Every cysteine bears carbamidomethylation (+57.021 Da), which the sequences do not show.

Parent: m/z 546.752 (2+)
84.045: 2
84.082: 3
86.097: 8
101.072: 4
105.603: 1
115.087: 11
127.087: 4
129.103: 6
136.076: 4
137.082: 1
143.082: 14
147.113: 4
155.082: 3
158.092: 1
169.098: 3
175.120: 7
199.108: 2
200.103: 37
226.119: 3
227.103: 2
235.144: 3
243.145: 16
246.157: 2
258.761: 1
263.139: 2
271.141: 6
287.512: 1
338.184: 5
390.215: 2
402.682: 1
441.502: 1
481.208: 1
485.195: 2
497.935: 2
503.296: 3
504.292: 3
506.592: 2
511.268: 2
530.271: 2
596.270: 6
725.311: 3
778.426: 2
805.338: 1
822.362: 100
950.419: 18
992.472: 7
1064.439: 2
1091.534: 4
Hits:
* AAGAPEEEYR, secure
Matched intensity: 75%; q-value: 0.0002; Neutral mass: 1091.489 Da
Annotated peaks: {"84.045": "immonium E-H2O", "115.087": "a2", "136.076": "immonium Y", "143.082": "b2", "158.092": "y1-NH3", "169.098": "internal AP", "175.120": "y1", "199.108": "internal PE-CO", "200.103": "b3", "226.119": "internal GAP", "227.103": "internal PE", "243.145": "a4", "271.141": "b4", "338.184": "y2", "402.682": "y6-H2O^2", "596.270": "y4", "725.311": "y5", "805.338": "y6-NH3", "822.362": "y6", "950.419": "y8"}

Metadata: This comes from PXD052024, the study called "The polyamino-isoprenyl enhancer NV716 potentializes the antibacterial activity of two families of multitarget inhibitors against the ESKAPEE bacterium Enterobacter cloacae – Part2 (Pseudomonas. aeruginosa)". The biological material was derived from Pseudomonas aeruginosa BWHPSA046. Target proteins of the cyclophostin/cyclipostin analog inhibitor probe CyC32yne were captured from a total lysate of Pseudomonas aeruginosa PAO1 by click-chemistry activity-based protein profiling. Probe-treated lysate was compared with a DMSO control lysate by label-free proteomics. The sample: strain: PAO1; material: total cell lysate; extract: streptavidin enrichment of desthiobiotin-clicked proteins. The protein sample was treated with trypsin for digestion. Instrument used: Q Exactive Plus. Peaks come from MaxQuant's processed lists, in which most multiply charged fragments are given as 1+.